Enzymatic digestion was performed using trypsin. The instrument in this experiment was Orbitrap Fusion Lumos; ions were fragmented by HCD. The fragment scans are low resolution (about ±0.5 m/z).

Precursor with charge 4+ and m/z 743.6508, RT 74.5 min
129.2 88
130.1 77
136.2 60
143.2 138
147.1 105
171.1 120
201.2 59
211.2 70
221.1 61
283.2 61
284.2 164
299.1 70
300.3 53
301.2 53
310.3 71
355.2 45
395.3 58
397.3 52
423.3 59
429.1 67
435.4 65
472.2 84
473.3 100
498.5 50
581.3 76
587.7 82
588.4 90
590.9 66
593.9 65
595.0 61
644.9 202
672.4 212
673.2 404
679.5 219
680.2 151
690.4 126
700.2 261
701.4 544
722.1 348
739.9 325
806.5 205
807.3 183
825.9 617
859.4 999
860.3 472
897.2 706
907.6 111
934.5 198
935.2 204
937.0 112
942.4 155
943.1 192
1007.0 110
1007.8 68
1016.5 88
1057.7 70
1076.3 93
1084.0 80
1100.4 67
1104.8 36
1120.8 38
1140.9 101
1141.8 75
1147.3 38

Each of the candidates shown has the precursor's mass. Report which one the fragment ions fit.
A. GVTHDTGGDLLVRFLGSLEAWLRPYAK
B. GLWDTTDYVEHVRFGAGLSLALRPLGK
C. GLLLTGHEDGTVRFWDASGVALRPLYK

The answer is GLLLTGHEDGTVRFWDASGVALRPLYK, option C. In terms of matched b and y ions, the counts are 6 for A, 9 for B and 23 for C.

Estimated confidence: confident
Ion assignments: 859.4 y23³⁺; 897.2 y24³⁺; 679.5 y18³⁺; 806.5 y21³⁺; 935.2 b17²⁺; 284.2 b3; 143.2 a2; 171.1 b2; 1007.0 b19²⁺; 147.1 y1; 1140.9 y20²⁺; 1076.3 y19²⁺; 1016.5 y9; 129.2 y1-H2O; 310.3 y2; 136.2 imm(Y); 423.3 y3; 395.3 y6²⁺; 397.3 b4; 498.5 b5